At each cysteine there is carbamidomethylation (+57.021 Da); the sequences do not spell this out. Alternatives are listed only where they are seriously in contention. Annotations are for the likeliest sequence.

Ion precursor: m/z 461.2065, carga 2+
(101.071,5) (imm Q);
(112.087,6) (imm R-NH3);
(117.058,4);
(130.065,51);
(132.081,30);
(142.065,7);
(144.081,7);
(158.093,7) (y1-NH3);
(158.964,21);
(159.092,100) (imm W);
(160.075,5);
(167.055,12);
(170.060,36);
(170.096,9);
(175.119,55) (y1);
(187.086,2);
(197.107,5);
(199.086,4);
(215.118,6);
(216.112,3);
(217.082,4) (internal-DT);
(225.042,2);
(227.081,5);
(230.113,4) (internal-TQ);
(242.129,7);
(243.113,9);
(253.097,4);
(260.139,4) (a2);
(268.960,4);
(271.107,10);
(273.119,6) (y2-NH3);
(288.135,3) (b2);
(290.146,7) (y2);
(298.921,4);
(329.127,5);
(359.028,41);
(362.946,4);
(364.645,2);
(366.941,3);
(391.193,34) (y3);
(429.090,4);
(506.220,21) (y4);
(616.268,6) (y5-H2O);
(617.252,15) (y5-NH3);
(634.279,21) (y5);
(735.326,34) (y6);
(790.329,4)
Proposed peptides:
- WTQDTDR	0.99
Matched intensity: 52%
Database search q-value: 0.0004
Protein: Beta-glucuronidase (Gusb, P06760)
Position in protein: 111-117
Precursor neutral mass: 920.398 Da
Residues the ladder does not order: none

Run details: This one is from Rattus norvegicus. Conditions of this sample: method: nanoLC-MS/MS, data-dependent acquisition, label-free. Enzyme: trypsin.